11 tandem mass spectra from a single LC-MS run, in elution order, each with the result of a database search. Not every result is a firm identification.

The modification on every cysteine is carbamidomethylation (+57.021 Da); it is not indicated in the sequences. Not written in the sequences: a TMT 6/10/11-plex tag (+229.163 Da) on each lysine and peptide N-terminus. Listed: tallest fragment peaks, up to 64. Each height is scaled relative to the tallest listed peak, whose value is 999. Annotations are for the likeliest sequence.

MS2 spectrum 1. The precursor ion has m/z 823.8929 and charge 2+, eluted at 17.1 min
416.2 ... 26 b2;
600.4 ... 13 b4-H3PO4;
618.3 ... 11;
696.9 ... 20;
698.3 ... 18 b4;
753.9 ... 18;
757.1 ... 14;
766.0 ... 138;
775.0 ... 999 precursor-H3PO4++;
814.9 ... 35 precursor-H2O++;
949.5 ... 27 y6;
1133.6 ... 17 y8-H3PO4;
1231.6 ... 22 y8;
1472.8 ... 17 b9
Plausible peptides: {"ADS(ph)DSSQKDR": 0.75, "ADSDS(ph)SQKDR": 0.05, "ADSDSS(ph)QKDR": 0.05}
Too few site-determining ions to place the modification firmly.

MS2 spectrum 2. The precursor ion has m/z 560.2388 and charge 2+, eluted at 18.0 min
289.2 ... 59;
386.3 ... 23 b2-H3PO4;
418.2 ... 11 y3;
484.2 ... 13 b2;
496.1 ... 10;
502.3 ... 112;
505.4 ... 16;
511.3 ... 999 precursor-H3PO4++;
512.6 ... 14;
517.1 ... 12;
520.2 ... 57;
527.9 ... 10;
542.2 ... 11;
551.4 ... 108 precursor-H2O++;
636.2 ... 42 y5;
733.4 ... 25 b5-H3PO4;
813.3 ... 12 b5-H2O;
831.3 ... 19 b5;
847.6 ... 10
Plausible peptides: {"SS(ph)MSENR": 0.60, "S(ph)SMSENR": 0.40}
Too few site-determining ions to place the modification firmly.

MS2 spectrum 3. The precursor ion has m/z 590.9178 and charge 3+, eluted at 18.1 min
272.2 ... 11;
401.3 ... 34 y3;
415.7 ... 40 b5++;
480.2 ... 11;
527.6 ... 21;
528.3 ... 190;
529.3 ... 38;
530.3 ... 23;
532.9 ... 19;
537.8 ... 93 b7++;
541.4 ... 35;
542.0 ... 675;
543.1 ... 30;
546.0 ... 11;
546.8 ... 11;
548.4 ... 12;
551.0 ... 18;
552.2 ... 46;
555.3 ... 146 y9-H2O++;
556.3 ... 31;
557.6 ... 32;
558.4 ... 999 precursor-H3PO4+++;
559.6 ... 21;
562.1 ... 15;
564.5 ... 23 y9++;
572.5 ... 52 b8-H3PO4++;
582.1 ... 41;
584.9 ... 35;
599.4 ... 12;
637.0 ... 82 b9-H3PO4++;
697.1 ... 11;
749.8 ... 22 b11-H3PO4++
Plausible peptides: {"EREADEDS(ph)EPER": 0.99}
Molecular formula: C64[13C]4H109N19[15N]O33P
Mass error: +0.4 ppm
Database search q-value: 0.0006

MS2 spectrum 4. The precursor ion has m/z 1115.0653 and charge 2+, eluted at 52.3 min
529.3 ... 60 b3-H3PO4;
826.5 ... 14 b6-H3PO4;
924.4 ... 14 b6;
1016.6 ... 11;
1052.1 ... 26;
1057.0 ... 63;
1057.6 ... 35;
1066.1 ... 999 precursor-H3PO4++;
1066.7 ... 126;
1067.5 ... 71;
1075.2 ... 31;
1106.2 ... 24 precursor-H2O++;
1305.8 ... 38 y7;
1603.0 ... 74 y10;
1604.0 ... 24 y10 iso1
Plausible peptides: {"TES(ph)PAEGKEQEEK": 0.55, "none of these": 0.45}

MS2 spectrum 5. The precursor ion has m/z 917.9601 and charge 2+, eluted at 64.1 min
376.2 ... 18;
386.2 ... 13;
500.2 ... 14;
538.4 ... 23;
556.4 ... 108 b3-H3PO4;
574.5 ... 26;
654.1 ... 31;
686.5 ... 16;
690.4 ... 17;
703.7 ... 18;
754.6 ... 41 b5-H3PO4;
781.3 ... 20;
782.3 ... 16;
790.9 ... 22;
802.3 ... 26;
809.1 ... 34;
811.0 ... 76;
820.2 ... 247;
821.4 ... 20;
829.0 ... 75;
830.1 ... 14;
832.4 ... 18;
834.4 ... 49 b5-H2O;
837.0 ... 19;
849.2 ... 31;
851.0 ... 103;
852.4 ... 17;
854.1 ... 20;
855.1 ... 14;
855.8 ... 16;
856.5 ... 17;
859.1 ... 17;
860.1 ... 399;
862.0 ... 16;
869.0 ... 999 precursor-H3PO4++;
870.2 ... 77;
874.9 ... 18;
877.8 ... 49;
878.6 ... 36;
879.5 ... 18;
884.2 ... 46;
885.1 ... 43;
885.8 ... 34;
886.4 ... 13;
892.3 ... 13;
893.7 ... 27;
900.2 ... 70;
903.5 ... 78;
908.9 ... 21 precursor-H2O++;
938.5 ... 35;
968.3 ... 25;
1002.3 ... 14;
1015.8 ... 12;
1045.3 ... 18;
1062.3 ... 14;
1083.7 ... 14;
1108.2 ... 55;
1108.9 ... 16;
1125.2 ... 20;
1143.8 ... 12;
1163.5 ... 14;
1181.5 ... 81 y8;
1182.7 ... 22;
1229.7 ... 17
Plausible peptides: {"RST(ph)PTPELTS(ph)K": 0.25, "RST(ph)PTPELT(ph)SK": 0.25, "RST(ph)PT(ph)PELTSK": 0.20, "RS(ph)TPTPELTS(ph)K": 0.05, "none of these": 0.25}
Too few site-determining ions to place the modification firmly.

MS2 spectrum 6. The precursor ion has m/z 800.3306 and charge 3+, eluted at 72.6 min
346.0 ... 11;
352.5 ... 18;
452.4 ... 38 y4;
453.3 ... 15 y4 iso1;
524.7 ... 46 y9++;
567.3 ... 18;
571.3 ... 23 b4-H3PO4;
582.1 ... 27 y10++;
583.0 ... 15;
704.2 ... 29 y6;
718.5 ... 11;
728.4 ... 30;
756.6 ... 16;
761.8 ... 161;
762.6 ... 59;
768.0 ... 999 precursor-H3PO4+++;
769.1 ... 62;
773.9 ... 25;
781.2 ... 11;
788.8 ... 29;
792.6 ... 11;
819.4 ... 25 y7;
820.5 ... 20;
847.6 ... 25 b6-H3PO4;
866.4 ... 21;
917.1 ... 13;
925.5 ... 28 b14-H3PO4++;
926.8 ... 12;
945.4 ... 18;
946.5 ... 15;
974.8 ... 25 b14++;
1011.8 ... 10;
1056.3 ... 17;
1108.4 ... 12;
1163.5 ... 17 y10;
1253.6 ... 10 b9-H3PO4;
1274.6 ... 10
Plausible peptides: {"SQGS(ph)FEYQDTQDHDYGGR": 0.65, "S(ph)QGSFEYQDTQDHDYGGR": 0.30}
Too few site-determining ions to place the modification firmly.

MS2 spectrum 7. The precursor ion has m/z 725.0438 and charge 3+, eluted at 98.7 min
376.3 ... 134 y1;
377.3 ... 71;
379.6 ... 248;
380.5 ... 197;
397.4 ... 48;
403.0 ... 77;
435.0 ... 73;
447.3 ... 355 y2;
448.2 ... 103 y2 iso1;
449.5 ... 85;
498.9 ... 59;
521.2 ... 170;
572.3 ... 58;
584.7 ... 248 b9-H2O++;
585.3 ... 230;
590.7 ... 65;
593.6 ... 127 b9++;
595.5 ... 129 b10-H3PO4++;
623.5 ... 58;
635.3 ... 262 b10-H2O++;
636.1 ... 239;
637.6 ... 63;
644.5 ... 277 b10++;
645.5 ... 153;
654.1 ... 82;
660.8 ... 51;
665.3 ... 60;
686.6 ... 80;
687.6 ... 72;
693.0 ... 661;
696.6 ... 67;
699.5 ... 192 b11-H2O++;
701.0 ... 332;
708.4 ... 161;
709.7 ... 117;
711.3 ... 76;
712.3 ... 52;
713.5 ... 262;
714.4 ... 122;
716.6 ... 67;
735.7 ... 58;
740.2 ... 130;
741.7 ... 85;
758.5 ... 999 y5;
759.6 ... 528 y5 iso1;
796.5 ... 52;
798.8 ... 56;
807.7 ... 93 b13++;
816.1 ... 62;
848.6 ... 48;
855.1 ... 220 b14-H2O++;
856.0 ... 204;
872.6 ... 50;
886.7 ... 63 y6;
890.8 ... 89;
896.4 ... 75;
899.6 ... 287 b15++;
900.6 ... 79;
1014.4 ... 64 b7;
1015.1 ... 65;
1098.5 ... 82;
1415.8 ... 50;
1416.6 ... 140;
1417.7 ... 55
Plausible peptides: {"SES(ph)NSSITATQPTLAK": 0.30, "SESNS(ph)SITATQPTLAK": 0.20, "S(ph)ESNSSITATQPTLAK": 0.15, "SESNSS(ph)ITATQPTLAK": 0.15, "none of these": 0.20}
Too few site-determining ions to place the modification firmly.

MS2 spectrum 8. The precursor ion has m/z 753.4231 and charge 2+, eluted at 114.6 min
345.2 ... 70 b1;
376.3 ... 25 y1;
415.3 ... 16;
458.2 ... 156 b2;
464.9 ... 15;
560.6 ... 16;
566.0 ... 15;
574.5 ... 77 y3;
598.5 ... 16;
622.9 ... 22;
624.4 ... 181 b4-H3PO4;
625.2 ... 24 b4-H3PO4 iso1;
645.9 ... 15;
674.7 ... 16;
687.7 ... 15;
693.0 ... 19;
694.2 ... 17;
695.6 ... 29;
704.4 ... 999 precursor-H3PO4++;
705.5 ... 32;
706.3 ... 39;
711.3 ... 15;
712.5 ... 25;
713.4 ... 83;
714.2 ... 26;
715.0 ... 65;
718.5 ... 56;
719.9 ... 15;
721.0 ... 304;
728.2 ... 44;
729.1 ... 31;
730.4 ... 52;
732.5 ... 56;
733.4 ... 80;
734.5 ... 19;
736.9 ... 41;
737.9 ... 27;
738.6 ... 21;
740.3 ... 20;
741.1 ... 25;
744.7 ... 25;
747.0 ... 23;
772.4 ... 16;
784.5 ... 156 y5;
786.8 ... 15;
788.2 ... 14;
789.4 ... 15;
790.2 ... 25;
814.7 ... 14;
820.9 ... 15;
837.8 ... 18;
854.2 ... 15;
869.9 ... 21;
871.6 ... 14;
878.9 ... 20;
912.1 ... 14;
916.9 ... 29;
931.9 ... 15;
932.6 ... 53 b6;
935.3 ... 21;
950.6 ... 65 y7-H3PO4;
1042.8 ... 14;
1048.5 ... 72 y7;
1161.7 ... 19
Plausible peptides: {"DLPS(ph)PLPTK": 0.99}
Molecular formula: C60[13C]8H115N12[15N]2O21P
Mass error: +0.6 ppm
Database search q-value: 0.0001

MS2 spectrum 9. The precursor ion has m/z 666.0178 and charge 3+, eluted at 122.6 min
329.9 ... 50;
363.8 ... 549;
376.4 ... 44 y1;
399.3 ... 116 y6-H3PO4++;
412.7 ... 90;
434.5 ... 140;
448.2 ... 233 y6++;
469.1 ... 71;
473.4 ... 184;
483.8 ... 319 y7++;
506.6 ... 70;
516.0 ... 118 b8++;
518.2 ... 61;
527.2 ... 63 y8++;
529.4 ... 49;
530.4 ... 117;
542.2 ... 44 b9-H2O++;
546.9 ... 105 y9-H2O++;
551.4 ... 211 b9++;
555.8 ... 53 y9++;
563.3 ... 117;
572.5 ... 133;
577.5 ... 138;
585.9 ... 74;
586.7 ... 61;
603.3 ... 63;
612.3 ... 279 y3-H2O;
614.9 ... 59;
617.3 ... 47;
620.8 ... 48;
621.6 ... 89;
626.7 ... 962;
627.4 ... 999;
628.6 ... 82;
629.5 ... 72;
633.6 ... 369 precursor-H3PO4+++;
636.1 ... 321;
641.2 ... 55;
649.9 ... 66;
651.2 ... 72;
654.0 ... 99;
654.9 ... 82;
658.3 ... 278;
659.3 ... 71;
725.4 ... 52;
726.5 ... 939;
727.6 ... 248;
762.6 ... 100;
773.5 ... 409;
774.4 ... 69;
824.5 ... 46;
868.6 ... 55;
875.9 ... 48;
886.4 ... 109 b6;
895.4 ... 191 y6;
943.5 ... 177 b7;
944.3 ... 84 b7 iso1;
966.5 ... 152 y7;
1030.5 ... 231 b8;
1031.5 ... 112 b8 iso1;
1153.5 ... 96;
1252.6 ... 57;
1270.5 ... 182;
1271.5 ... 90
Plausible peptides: {"VVPHHSGSAPAPSS(ph)K": 0.40, "VVPHHSGSAPAPS(ph)SK": 0.20, "S(ph)AAESISESVPVGPK": 0.20, "none of these": 0.20}

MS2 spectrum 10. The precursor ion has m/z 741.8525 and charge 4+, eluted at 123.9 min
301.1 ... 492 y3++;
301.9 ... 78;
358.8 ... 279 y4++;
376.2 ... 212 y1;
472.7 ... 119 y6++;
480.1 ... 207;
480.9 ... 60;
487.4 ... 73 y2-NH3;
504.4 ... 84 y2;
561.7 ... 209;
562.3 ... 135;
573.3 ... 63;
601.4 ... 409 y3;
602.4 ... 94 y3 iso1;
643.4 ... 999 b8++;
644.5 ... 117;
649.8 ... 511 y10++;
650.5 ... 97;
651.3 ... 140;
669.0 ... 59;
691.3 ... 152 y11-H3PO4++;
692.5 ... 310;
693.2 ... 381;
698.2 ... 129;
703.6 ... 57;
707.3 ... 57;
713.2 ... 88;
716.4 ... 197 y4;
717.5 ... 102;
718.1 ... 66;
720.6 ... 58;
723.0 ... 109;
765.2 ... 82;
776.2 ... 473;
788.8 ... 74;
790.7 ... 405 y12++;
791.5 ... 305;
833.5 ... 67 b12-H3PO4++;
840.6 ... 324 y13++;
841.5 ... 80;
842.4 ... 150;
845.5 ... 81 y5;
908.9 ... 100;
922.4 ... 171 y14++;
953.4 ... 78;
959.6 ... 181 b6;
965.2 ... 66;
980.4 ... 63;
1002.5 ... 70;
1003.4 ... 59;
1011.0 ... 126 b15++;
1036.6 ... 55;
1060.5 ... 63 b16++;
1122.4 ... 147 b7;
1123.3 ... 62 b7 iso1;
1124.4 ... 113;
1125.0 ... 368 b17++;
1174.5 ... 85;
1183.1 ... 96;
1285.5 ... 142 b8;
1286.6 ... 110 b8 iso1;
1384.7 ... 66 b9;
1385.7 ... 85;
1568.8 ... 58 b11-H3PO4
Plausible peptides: {"TQDQQEYYVTT(ph)PGAEVEDPQK": 0.90, "TQDQQEYYVT(ph)TPGAEVEDPQK": 0.05}
Too few site-determining ions to place the modification firmly.
Molecular formula: C120[13C]8H197N28[15N]2O48P
Mass error: -1.2 ppm
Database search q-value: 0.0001

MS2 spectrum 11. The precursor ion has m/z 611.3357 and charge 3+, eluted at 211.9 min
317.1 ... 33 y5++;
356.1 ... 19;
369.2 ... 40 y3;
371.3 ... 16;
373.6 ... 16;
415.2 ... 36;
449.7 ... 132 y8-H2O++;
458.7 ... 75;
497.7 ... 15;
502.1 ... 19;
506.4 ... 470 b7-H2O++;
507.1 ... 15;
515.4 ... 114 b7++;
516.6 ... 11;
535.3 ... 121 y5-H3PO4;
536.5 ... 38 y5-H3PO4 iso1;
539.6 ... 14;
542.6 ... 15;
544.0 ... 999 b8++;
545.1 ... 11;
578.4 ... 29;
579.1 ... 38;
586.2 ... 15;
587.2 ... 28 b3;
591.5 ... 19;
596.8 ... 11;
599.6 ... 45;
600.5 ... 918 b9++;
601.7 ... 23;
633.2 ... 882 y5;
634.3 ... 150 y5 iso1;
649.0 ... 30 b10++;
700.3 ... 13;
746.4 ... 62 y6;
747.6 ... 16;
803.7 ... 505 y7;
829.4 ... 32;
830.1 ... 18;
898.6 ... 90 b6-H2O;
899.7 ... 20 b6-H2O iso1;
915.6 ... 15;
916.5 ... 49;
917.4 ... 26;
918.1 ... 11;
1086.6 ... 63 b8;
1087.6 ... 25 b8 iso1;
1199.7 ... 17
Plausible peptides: {"IPFLESLGLPS(ph)PPR": 0.99}
Molecular formula: C80[13C]4H136N18[15N]O24P
Mass error: +0.3 ppm
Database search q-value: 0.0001

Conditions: The sample was prepared from Mus musculus. Striatum lysed in RIPA, acetone precipitated, reduced/alkylated, trypsin digested, TMT labelled and pooled; phosphopeptides enriched with Fe-NTA; nanoLC on PepMap C18 (240 min gradient), Orbitrap Fusion SPS-MS3. Conditions of this sample: material: striatum; treatment: L-DOPA; extract: phosphopeptide enrichment (Fe-NTA). The peptides result from digestion with trypsin. MS2 spectra: CID, acquired on Orbitrap Fusion. Fragments were measured at unit resolution, so match them within 0.5 m/z.